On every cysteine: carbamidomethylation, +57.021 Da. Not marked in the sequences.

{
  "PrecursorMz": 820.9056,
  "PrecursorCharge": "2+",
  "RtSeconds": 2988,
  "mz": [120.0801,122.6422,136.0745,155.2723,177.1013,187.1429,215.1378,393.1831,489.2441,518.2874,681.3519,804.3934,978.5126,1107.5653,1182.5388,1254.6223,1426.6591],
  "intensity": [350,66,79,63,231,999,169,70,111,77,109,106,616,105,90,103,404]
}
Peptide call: TIGDFEPSLYIEEK - probable, 90%
PTMs: none
Molecular formula: C75H113N15O26
Error: -0.9 ppm
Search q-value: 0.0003
Source protein: RNA-directed RNA polymerase (ego-1, G5EBQ3)
Position in protein: 1436-1449
Species: Caenorhabditis elegans
Precursor neutral mass: 1639.797 Da
Peaks accounted for: 120.0801 = Imm-F, 136.0745 = Imm-Y, 187.1429 = a2, 215.1378 = b2, 518.2874 = y4, 681.3519 = y5, 978.5126 = y8, 1107.5653 = y9, 1254.6223 = y10, 1426.6591 = y12

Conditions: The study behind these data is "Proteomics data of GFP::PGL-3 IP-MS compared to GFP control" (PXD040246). This one is from Caenorhabditis elegans. The sample: material: embryos; treatment: heat stress (26 °C); extract: GFP-Trap immunoprecipitation. Cleaved with trypsin. The fragmentation method was HCD, and the measurements were made on Orbitrap Exploris 480.